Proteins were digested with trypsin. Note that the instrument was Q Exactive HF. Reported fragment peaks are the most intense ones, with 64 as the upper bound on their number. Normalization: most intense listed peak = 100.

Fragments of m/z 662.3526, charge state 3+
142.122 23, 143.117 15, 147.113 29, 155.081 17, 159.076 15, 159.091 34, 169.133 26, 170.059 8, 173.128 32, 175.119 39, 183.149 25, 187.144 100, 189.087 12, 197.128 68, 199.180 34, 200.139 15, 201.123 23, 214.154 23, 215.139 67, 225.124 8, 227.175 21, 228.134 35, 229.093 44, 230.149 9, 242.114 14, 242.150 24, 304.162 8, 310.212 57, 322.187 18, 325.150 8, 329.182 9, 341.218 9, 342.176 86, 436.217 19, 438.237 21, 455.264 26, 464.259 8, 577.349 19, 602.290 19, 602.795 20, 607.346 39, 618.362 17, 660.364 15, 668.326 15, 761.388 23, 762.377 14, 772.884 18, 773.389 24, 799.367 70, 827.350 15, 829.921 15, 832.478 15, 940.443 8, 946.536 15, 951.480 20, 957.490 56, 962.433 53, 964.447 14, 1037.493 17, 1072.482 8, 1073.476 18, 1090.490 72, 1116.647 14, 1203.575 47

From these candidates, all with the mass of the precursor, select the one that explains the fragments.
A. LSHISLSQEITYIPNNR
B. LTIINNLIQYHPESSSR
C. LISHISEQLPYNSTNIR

Selected: B, LTIINNLIQYHPESSSR.

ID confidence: high
Peak annotations: 175.119 (y1 +R) | 436.217 (y4 +SSS) | 799.367 (y7 +HPE) | 962.433 (y8 +Y) | 1090.490 (y9 +Q) | 1203.575 (y10 +I) | 602.290 (y10^2) | 772.884 (y13^2 +NNL) | 215.139 (b2 +LT) | 1072.482 (y9-H2O) | 1073.476 (y9-NH3) | 197.128 (b2-H2O) | 310.212 (b3-H2O) | 187.144 (a2) | 341.218 (int(IIN)) | 342.176 (int(INN)) | 455.264 (int(IINN)) | 602.795 (y10^2 iso1) | 773.389 (y13^2 iso1)